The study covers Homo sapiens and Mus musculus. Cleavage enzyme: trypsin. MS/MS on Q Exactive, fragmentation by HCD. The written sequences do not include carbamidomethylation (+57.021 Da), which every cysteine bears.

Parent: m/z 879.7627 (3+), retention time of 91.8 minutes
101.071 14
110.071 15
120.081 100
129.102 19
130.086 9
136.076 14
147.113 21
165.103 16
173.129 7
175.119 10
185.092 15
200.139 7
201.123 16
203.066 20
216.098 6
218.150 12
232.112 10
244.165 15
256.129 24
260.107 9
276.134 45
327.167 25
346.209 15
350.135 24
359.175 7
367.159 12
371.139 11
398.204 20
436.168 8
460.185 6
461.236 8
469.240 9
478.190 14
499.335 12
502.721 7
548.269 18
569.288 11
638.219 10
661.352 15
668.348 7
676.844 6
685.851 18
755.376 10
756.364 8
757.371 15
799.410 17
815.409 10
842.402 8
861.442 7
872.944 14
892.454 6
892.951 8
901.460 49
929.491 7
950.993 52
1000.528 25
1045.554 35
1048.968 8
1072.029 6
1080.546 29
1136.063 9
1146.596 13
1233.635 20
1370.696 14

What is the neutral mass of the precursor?
2636.266 Da, i.e. (m/z − 1.00728) × 3.

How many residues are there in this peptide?
25 residues in total.

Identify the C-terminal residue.
Lysine, K.

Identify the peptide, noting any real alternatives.
SDFQCVVGFGGIHSTPSTVLSDQAK
Confidence: almost certain, 99%
Also possible: none

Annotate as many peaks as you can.
imm(F) (120.081), y19++ (950.993), y18++ (901.460), int. FQ (276.134), y10+ (1045.554), y21++ (1080.546), y20++ (1000.528), b3+ (350.135), y1+ (147.113), y12+ (1233.635), b2+ (203.066), y1-H2O+ (129.102), y5+ (548.269), y13++ (685.851), y16++ (799.410), y2-NH3+ (201.123), y6+ (661.352), imm(H) (110.071), y3+ (346.209), int. PS (185.092), imm(Q) (101.071), y17++ (872.944), y13+ (1370.696), b4+ (478.190), y11+ (1146.596), y2+ (218.150), int. CV-CO (232.112), b5+ (638.219), y1-NH3+ (130.086), int. CV (260.107), y22-NH3++ (1136.063), y18-NH3++ (892.951), int. FQC (436.168), y4+ (461.236), y2-H2O+ (200.139), int. CVV (359.175), b4-H2O+ (460.185), y21-NH3++ (1072.029), y18-H2O++ (892.454), y13-H2O++ (676.844)

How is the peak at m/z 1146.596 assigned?
It is y11+ at m/z 1146.596: the last 11 residues (TPSTVLSDQAK), charge 1+.

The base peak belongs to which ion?
The peak at m/z 120.081 is assigned to imm(F), which represents the immonium ion of phenylalanine.

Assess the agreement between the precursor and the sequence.
The error is +4.6 ppm, given a calculated m/z of 879.7586.

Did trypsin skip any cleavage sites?
No site was missed.